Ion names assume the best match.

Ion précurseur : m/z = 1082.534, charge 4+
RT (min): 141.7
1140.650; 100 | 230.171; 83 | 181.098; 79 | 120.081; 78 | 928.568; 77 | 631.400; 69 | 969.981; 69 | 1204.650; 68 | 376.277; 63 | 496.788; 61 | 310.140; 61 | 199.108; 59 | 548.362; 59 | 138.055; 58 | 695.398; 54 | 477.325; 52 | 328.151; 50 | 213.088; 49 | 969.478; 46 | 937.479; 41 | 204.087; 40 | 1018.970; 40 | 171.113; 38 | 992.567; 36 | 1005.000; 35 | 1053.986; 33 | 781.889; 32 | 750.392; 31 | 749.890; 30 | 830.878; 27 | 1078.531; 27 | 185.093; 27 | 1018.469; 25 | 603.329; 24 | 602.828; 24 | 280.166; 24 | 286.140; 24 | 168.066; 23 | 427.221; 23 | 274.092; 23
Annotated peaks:
120.081  immonium F
230.171  cleaved tag
286.140  int SPT
310.140  int PDP
328.151  int PTE
376.277  y1
427.221  int PTEV
477.325  y2
496.788  y7^2
548.362  y3
602.828  y9^2
603.329  y9^2 isotope
631.400  y4-CH4SO
695.398  y4
781.889  b9-H3PO4^2
830.878  b9^2
928.568  y7-CH4SO
969.478  b12-H3PO4^2
969.981  b12-H3PO4^2 isotope
992.567  y7
1005.000  b13-H3PO4^2
1018.469  b12^2
1018.970  b12^2 isotope
1053.986  b13^2
1078.531  b14-H3PO4^2
1140.650  y9-CH4SO
1204.650  y9
Top candidate: (+229.16)-EM(+15.99)TK(+229.16)WNS(+79.97)NDFIDAFASPTEVEGVPDPTVM(+15.99)ATK(+229.16)
Match confidence: 50%
Close rivals: (+229.16)-EM(+15.99)T(+79.97)K(+229.16)WNSNDFIDAFASPTEVEGVPDPTVM(+15.99)ATK(+229.16) (confidence 40%)
The site of the modification is ambiguous.
Species: Mus musculus; Neutral mass: 4326.107 Da

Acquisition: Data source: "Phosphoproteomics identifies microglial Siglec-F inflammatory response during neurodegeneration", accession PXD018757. The biological material was derived from Mus musculus. The sample: method: TMT labelled, phosphopeptide enrichment, LC-MS/MS. The protease here was trypsin. Spectra were acquired by HCD fragmentation.